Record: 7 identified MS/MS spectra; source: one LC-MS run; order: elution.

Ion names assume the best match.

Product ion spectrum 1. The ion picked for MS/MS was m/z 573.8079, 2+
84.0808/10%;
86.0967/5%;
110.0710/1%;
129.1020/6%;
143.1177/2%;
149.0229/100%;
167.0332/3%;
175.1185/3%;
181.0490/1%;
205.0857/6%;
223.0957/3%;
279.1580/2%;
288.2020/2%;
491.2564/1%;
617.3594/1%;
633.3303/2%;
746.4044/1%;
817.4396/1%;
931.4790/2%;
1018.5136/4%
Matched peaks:
y_1 +R 175.1185
y_2 +L 288.2020
y_5 +ISE 617.3594
y_6 +E 746.4044
y_7 +A 817.4396
y_8 +N 931.4790
y_9 +S 1018.5136
Imm-K-NH3 84.0808
Imm-L/I 86.0967
Best match: KSNAEISELR
Certainty: 0.90

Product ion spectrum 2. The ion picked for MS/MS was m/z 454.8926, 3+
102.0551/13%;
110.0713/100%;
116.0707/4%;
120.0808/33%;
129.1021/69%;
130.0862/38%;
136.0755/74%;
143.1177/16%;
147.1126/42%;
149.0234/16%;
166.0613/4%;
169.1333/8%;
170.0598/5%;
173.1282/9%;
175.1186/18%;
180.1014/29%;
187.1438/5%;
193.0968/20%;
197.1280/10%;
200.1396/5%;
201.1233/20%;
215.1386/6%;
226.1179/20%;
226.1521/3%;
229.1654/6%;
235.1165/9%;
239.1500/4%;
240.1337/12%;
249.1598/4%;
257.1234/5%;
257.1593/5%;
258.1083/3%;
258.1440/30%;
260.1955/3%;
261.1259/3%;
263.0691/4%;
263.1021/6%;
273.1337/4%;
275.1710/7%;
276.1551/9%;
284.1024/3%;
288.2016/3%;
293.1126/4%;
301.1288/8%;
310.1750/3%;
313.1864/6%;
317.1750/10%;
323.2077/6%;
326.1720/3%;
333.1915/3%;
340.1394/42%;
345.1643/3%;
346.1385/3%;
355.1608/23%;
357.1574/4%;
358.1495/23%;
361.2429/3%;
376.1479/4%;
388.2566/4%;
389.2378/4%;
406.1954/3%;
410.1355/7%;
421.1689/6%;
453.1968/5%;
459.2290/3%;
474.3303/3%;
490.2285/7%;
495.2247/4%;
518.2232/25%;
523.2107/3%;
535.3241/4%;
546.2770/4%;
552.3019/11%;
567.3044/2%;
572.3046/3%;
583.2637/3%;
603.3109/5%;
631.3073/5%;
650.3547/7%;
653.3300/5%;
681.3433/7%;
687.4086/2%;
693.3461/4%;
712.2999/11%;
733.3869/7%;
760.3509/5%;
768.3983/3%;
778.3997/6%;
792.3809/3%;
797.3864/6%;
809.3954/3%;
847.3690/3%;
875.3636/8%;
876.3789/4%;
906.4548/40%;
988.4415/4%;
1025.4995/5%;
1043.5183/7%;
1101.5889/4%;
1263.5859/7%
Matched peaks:
y_1 +K 147.1126
y_2 +E 276.1551
y_3 +I 389.2378
y_4 +Y 552.3019
y_5 +E 681.3433
y_6 +Q 809.3954
y_7 +P 906.4548
y_8 +H 1043.5183
y_10 +GY 1263.5859
y_1-NH3 130.0862
y_2-H2O 258.1440
y_6-NH3 792.3809
y_8-H2O 1025.4995
a_2 129.1021
internal PQ 226.1179
internal HP 235.1165
internal QE 258.1083
internal YH-CO 273.1337
internal EY 293.1126
internal YH 301.1288
internal PQE 355.1608
internal GYH 358.1495
internal EYI 406.1954
internal QEY 421.1689
internal PQEY 518.2232
internal PQEYI 631.3073
internal PQEYIE 760.3509
Imm-E 102.0551
Imm-H 110.0713
Imm-Y 136.0755
Best match: VGYHPQEYIEK
Certainty: 0.99

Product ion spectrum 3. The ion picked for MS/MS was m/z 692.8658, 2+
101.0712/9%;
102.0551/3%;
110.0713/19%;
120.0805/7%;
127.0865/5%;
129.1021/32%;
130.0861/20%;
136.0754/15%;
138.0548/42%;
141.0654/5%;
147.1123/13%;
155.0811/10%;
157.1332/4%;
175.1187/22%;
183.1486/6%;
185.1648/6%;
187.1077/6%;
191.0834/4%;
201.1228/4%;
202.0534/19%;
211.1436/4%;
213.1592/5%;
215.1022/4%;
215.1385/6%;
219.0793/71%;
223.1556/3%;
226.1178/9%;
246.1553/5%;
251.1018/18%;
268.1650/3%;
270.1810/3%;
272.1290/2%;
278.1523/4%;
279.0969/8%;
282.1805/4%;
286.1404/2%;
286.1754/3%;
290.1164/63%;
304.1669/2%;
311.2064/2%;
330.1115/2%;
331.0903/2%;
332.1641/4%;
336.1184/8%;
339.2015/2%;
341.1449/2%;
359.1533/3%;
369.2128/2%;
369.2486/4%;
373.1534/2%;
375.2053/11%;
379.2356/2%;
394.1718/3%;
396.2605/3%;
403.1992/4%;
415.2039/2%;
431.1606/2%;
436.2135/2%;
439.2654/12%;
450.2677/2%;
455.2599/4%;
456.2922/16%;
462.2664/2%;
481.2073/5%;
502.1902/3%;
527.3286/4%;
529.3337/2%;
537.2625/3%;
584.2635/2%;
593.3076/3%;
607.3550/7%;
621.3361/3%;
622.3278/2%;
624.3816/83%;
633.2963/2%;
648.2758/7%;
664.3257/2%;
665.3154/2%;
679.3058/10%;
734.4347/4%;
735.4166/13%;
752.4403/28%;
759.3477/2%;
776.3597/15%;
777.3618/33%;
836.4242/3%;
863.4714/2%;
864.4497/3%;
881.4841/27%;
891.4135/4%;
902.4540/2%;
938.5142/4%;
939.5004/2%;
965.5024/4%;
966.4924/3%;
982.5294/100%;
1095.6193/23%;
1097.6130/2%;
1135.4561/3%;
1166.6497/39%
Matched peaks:
y_1 +R 175.1187
y_2 +A 246.1553
y_4 +PI 456.2922
y_5 +A 527.3286
y_6 +P 624.3816
y_7 +Q 752.4403
y_8 +E 881.4841
y_9 +T 982.5294
y_10 +I 1095.6193
y_11 +A 1166.6497
b_2 +AM(ox) 219.0793
b_3 +A 290.1164
b_4 +I 403.1992
b_6 +TE 633.2963
y_4-NH3 439.2654
y_6-NH3 607.3550
y_7-NH3 735.4166
y_8-H2O 863.4714
y_8-NH3 864.4497
y_9-NH3 965.5024
b_2-CH4SO 155.0811
b_3-CH4SO 226.1178
b_4-CH4SO 339.2015
a_2 191.0834
a_4 375.2053
internal PI-CO 183.1486
internal PI 211.1436
internal IT 215.1385
internal AIT-H2O 268.1650
internal API 282.1805
internal AIT 286.1754
internal M(ox)AI 332.1641
internal TEQ-H2O 341.1449
internal TEQ 359.1533
internal PAPI 379.2356
internal PAPIA 450.2677
Imm-Q 101.0712
Imm-E 102.0551
Best match: AM(ox)AITEQPAPIAR
Certainty: 0.99

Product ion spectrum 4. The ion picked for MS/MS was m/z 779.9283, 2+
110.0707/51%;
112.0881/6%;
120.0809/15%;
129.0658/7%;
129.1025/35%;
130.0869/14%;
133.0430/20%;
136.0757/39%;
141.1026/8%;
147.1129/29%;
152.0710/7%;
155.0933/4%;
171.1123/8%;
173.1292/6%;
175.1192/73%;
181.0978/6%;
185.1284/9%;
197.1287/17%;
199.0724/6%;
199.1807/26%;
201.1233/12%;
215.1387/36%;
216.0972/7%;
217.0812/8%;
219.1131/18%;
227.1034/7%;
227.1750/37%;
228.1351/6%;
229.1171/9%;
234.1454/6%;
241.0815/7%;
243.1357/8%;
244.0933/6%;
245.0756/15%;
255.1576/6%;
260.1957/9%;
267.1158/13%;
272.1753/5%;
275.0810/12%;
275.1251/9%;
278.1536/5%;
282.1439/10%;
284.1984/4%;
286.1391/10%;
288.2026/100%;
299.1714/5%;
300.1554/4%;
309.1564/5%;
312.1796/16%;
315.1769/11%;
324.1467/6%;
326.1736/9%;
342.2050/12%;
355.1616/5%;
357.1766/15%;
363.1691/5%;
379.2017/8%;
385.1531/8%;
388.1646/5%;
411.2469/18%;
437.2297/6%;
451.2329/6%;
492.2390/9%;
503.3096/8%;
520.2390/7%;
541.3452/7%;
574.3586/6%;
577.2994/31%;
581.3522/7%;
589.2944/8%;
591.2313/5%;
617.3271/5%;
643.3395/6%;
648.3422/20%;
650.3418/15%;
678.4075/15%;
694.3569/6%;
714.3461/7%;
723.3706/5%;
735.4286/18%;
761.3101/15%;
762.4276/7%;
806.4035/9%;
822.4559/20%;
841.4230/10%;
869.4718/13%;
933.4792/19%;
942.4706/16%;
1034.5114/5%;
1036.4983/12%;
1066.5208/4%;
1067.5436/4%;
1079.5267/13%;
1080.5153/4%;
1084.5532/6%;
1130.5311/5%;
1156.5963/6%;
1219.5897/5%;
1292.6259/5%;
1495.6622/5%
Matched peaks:
y_1 +K 147.1129
y_2 +I 260.1957
y_4 +DK 503.3096
y_5 +A 574.3586
y_8 +PM(ox)D 933.4792
y_9 +T 1034.5114
y_11 +AN 1219.5897
b_2 +IL 227.1750
b_12 2+ 650.3418
y_1-H2O 129.1025
y_1-NH3 130.0869
y_8-CH4SO 869.4718
y_10-H2O 1130.5311
a_2 199.1807
Best match: ILIANTPM(ox)DADKIK
Certainty: 0.90

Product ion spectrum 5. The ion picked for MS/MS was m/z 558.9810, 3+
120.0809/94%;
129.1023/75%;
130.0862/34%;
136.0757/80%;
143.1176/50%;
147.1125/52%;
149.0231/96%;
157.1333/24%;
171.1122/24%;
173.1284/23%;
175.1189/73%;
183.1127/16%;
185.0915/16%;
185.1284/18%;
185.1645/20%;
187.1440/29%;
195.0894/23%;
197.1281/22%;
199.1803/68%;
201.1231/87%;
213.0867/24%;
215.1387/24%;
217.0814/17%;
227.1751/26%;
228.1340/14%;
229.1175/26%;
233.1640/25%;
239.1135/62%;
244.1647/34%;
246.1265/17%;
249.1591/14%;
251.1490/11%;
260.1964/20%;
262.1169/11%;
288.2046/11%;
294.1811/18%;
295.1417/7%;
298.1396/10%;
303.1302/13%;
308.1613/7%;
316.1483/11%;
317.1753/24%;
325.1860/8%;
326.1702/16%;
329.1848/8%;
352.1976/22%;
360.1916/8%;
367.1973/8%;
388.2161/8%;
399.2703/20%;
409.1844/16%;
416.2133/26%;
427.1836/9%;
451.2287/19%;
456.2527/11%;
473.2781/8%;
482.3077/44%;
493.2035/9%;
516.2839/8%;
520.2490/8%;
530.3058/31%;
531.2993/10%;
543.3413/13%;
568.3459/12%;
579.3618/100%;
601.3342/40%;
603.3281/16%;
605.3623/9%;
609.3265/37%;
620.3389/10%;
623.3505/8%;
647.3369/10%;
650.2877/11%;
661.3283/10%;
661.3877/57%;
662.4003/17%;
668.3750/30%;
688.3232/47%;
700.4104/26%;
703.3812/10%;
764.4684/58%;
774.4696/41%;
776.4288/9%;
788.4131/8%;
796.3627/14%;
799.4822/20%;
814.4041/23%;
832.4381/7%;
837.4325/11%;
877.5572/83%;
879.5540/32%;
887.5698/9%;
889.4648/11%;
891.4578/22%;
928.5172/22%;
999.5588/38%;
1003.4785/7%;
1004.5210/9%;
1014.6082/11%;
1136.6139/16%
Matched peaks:
y_1 +R 175.1189
y_4 +ALN 473.2781
y_5 +G 530.3058
y_6 +A 601.3342
y_7 +V 700.4104
y_8 +V 799.4822
y_9 +E 928.5172
y_10 +A 999.5588
y_11 +H 1136.6139
b_2 +LL 227.1751
y_4-NH3 456.2527
a_2 199.1803
Best match: LLSPQHAEVVAGALNR
Certainty: 0.90

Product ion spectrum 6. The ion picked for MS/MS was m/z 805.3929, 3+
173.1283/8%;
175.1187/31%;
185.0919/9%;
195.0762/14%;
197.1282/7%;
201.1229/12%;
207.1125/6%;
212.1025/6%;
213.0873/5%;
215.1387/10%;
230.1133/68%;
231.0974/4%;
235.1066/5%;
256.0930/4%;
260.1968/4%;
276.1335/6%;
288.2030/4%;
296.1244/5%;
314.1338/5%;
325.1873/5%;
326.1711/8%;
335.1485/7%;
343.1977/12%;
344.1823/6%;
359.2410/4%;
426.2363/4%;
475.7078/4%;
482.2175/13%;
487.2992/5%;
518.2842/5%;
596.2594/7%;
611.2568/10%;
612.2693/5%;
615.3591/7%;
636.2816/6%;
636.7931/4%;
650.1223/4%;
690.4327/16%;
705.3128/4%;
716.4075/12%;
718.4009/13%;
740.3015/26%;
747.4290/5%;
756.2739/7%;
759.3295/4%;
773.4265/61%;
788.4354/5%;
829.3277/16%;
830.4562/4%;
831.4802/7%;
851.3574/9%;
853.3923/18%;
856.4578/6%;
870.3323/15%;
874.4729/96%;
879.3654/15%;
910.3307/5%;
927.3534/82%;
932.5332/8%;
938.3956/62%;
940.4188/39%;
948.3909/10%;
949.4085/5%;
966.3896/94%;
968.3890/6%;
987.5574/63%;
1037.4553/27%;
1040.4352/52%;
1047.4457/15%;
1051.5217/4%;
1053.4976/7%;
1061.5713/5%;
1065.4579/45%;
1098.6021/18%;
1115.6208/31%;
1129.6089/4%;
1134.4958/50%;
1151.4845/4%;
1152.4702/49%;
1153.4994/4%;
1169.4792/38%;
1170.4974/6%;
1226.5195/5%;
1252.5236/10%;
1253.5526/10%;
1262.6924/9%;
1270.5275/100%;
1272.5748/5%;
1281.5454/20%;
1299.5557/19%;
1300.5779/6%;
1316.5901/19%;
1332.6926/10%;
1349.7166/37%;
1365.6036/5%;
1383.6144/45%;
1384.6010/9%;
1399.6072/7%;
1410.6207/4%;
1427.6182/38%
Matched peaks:
y_1 +R 175.1187
y_2 +I 288.2030
y_3 +A 359.2410
y_4 +Q 487.2992
y_5 +Q 615.3591
y_6 +T 716.4075
y_7 +G 773.4265
y_8 +T 874.4729
y_9 +L 987.5574
y_10 +Q 1115.6208
y_11 +F 1262.6924
y_12 +S 1349.7166
b_2 +SP 185.0919
b_3 +E 314.1338
b_7 829.3277
b_8 +H 966.3896
b_9 +V 1065.4579
b_11 +SF 1299.5557
b_12 +Q 1427.6182
y_8-H2O 856.4578
y_12-NH3 1332.6926
b_3-H2O 296.1244
b_9-H2O 1047.4457
b_11-H2O 1281.5454
b_12-H2O 2+ 705.3128
a_8 938.3956
internal LT-H2O 197.1282
internal SF-CO 207.1125
internal TQ-H2O 212.1025
internal LT 215.1387
internal TQ 230.1133
internal SF 235.1066
internal FQ 276.1335
internal QLT-H2O 325.1873
internal QLT 343.1977
Best match: SPEDDREHVSFQLTGTQQAIR
Certainty: 0.99

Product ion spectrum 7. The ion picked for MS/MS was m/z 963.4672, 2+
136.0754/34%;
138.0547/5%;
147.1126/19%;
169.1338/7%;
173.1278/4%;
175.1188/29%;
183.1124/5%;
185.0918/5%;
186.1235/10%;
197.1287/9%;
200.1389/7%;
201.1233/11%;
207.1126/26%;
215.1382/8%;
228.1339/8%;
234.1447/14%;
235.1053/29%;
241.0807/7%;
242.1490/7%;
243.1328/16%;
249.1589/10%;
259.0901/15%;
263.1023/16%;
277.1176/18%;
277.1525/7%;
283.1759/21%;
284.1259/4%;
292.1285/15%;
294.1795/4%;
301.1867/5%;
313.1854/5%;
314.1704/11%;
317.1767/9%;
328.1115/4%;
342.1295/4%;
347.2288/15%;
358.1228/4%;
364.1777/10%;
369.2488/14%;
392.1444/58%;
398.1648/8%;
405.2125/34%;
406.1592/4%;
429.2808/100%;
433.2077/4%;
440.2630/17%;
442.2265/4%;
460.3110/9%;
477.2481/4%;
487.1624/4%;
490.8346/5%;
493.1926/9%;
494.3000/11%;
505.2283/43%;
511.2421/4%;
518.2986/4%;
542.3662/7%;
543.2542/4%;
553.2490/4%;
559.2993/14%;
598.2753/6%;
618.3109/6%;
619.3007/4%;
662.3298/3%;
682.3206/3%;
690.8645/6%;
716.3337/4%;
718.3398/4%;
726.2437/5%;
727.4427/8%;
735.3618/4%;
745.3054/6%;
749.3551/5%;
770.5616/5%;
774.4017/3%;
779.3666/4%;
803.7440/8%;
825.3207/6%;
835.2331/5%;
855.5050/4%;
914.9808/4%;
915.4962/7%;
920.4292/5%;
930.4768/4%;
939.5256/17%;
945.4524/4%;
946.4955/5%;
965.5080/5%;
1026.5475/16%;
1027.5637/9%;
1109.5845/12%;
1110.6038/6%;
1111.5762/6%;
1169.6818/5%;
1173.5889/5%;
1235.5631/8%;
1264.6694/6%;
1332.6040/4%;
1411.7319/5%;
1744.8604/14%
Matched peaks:
y_1 +K 147.1126
y_4 +PGK 429.2808
y_5 +I 542.3662
y_7 +AN 727.4427
y_9 +PD 939.5256
y_10 +S 1026.5475
y_11 +M(ox) 1173.5889
b_2 +SF 235.1053
b_4 +EE 493.1926
y_11-CH4SO 1109.5845
a_2 207.1126
internal PGK 283.1759
internal PDA 284.1259
internal PDAN 398.1648
internal FEE 406.1592
Best match: SFEEFLM(ox)SPDANIPGKK
Certainty: 0.99

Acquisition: The sample comes from Schistosoma mansoni. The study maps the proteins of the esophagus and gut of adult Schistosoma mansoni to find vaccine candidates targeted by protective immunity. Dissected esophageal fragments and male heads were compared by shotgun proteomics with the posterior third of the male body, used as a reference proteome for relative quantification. Protease used: trypsin.